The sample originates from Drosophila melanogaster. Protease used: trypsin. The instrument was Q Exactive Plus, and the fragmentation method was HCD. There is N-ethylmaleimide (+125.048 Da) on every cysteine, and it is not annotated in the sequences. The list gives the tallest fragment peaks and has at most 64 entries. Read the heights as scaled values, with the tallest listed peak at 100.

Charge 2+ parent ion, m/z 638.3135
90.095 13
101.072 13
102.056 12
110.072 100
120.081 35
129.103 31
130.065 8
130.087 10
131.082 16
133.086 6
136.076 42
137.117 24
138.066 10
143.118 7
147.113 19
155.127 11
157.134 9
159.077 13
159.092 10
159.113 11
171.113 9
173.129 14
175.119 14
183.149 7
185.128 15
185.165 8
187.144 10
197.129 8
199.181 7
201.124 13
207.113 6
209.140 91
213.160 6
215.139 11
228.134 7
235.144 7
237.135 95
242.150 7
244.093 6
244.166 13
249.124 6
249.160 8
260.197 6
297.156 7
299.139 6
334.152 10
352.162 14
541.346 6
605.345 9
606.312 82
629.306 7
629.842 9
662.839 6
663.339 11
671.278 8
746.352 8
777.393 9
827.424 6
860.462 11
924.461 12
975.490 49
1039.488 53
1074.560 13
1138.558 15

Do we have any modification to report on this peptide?
Yes. Reportable: oxidation on M10.

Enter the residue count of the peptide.
A total of 11 residues.

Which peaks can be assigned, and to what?
175.119  y1 +R
605.345  y5
777.393  y7 +GD
924.461  y8 +F
1039.488  y9 +D
1138.558  y10 +V
237.135  b2 +HV
352.162  b3 +D
671.278  b6 +FGD
541.346  y5-CH4SO
860.462  y8-CH4SO
975.490  y9-CH4SO
1074.560  y10-CH4SO
334.152  b3-H2O
209.140  a2
606.312  p-CH4SO(2+)
629.306  p-H2O(2+)
143.118  int. LG-CO
171.113  int. LG
110.072  Imm-H
120.081  Imm-F

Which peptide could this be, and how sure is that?
HVDFGDILGM[+15.9949]R
Chance of being right: 0.99
Other possibilities: none close

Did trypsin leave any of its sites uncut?
The peptide contains none.